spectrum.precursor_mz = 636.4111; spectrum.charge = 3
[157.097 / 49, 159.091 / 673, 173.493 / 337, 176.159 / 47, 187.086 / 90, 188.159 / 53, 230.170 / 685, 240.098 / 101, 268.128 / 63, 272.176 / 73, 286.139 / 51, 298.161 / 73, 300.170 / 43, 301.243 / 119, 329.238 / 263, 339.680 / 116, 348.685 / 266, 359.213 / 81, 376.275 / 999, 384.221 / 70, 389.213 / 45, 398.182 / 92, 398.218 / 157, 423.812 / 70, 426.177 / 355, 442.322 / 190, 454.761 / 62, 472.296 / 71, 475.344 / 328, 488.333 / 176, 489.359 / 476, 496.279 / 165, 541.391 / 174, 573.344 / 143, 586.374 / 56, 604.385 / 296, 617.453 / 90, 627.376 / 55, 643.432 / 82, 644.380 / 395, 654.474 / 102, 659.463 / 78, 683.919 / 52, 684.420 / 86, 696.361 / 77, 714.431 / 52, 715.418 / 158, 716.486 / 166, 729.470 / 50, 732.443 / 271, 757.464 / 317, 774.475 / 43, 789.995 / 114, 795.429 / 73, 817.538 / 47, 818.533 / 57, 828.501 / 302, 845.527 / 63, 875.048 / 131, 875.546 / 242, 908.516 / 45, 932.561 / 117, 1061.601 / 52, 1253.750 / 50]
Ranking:
  (tmt)-VLVLYDEIK(tmt)K(tmt), likely, 65%
  (tmt)-VLVLYDELK(tmt)K(tmt), unlikely, 30%
Peak annotations under the best match:
[157.097 / 49 [?], 159.091 / 673 [?], 173.493 / 337 [?], 176.159 / 47 [?], 187.086 / 90 [?], 188.159 / 53 [?], 230.170 / 685 [whole tag], 240.098 / 101 [?], 268.128 / 63 [?], 272.176 / 73 [?], 286.139 / 51 [?], 298.161 / 73 [?], 300.170 / 43 [?], 301.243 / 119 [a1], 329.238 / 263 [b1], 339.680 / 116 [?], 348.685 / 266 [?], 359.213 / 81 [?], 376.275 / 999 [y1], 384.221 / 70 [?], 389.213 / 45 [?], 398.182 / 92 [?], 398.218 / 157 [?], 423.812 / 70 [y3^2], 426.177 / 355 [?], 442.322 / 190 [b2], 454.761 / 62 [?], 472.296 / 71 [?], 475.344 / 328 [?], 488.333 / 176 [y4^2], 489.359 / 476 [?], 496.279 / 165 [?], 541.391 / 174 [b3], 573.344 / 143 [?], 586.374 / 56 [?], 604.385 / 296 [?], 617.453 / 90 [?], 627.376 / 55 [y6^2], 643.432 / 82 [?], 644.380 / 395 [?], 654.474 / 102 [b4], 659.463 / 78 [?], 683.919 / 52 [y7^2], 684.420 / 86 [y7^2 iso1], 696.361 / 77 [?], 714.431 / 52 [?], 715.418 / 158 [internal-DEIK(tmt)], 716.486 / 166 [?], 729.470 / 50 [?], 732.443 / 271 [?], 757.464 / 317 [?], 774.475 / 43 [?], 789.995 / 114 [y9^2], 795.429 / 73 [?], 817.538 / 47 [b5], 818.533 / 57 [?], 828.501 / 302 [?], 845.527 / 63 [?], 875.048 / 131 [?], 875.546 / 242 [?], 908.516 / 45 [?], 932.561 / 117 [b6], 1061.601 / 52 [b7], 1253.750 / 50 [y6]]

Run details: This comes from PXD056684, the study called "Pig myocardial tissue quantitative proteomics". This one is from Sus scrofa domesticus. The protease here was trypsin. Run on Orbitrap Fusion, fragmented with HCD.